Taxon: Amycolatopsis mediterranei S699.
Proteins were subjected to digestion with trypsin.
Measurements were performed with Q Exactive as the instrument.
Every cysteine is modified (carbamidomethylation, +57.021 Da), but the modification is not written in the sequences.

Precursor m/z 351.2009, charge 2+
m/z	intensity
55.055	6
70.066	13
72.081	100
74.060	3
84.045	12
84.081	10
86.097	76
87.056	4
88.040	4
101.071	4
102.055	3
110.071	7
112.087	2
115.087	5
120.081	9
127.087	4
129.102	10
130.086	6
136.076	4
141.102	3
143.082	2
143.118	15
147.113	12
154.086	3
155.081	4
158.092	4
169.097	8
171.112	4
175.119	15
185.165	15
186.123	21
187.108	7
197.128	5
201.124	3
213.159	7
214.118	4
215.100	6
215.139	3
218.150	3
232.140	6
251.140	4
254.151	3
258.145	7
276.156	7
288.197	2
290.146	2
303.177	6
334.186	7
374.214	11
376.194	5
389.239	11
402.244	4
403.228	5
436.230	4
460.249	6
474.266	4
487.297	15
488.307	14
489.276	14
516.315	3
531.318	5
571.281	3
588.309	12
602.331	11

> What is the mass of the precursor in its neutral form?
(m/z − 1.00728) × 2 = 700.387 Da.

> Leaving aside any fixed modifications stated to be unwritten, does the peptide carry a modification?
Modifications to report: none.

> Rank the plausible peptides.
VDLAGAR
Posterior probability: 0.95
Other possibilities: -

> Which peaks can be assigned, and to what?
72.08	immonium V
86.10	immonium L/I
88.04	immonium D
112.09	immonium R-NH3
158.09	y1-NH3
175.12	y1
187.11	a2
215.10	b2
303.18	y3
374.21	y4
487.30	y5
602.33	y6

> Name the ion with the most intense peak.
At m/z 72.081 the ion is immonium V, which denotes the immonium ion of valine.